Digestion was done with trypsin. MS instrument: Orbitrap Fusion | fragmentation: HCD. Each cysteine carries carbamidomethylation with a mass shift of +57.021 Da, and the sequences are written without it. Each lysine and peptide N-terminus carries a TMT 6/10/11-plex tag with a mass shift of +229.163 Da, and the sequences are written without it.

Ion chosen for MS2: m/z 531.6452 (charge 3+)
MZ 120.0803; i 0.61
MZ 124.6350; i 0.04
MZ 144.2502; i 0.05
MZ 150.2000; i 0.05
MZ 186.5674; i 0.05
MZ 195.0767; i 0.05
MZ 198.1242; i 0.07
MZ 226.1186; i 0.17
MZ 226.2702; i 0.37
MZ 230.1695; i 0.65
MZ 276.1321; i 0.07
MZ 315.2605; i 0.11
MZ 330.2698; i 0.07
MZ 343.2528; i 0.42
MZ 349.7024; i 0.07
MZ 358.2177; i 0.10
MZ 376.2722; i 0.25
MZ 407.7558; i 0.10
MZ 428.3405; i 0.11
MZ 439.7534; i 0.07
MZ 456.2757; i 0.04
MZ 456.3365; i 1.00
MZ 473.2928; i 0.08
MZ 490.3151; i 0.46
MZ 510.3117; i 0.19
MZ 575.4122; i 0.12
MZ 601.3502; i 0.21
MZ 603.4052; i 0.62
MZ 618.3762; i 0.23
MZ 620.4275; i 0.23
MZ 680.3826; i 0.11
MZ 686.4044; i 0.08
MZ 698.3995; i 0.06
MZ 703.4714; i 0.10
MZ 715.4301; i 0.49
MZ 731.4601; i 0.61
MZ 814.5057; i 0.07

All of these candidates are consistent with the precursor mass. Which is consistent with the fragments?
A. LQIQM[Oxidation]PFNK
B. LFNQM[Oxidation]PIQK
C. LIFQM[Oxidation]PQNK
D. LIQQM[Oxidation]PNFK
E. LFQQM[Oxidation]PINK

Option C. Matched ions (b and y): 3 for A, 3 for B, 9 for C, 3 for D and 5 for E.

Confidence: 99%
Peaks accounted for: 376.2722: y1 +K, 490.3151: y2 +N, 618.3762: y3 +Q, 715.4301: y4 +P, 358.2177: y4²⁺, 343.2528: b1 +L, 456.3365: b2 +I, 603.4052: b3 +F, 731.4601: b4 +Q, 473.2928: y2-NH3, 601.3502: y3-NH3, 698.3995: y4-NH3, 349.7024: y4-NH3²⁺, 315.2605: a1, 428.3405: a2, 575.4122: a3, 703.4714: a4, 510.3117: precursor-CH4SO³⁺, 198.1242: internal PQ-CO, 226.1186: internal PQ, 276.1321: internal FQ, 120.0803: Imm-F, 230.1695: whole tag